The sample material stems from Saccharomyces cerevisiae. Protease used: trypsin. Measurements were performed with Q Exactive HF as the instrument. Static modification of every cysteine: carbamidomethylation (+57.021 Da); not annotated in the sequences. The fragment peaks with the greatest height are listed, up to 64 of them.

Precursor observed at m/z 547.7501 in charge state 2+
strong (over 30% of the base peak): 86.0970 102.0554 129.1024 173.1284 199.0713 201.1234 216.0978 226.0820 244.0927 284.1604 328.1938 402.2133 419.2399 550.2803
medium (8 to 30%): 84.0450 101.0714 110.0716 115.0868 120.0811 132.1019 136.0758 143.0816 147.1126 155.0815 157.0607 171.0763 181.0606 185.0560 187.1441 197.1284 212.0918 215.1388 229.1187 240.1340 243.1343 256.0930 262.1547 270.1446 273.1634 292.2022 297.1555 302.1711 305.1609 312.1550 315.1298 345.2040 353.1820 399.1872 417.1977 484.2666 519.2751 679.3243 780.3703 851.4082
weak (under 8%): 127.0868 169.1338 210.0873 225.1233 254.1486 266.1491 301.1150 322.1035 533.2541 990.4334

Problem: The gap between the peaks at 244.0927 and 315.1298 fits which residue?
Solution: The peaks are 71.0371 apart, matching alanine (A) with residue mass 71.0371.

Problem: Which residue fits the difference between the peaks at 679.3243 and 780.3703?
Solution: Measured gap 101.0460 versus residue mass 101.0477: a match to threonine (T).

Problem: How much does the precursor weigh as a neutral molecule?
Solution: The m/z less the proton mass (1.00728), all multiplied by 2, is 1093.486 Da.

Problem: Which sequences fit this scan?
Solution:
1) NEATEMPFR - 0.99

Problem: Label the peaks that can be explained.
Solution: 419.2399 is y3; 550.2803 is y4; 679.3243 is y5; 780.3703 is y6; 851.4082 is y7; 244.0927 is b2; 315.1298 is b3; 305.1609 is y2-NH3; 402.2133 is y3-NH3; 533.2541 is y4-NH3; 417.1977 is y7-H2O^2; 226.0820 is b2-H2O; 216.0978 is a2; 84.0450 is Imm-E-H2O; 102.0554 is Imm-E; 120.0811 is Imm-F

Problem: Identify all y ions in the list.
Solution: y3, y4, y5, y6 and y7.

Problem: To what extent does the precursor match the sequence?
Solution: Expected m/z 547.7504; deviation -0.5 ppm.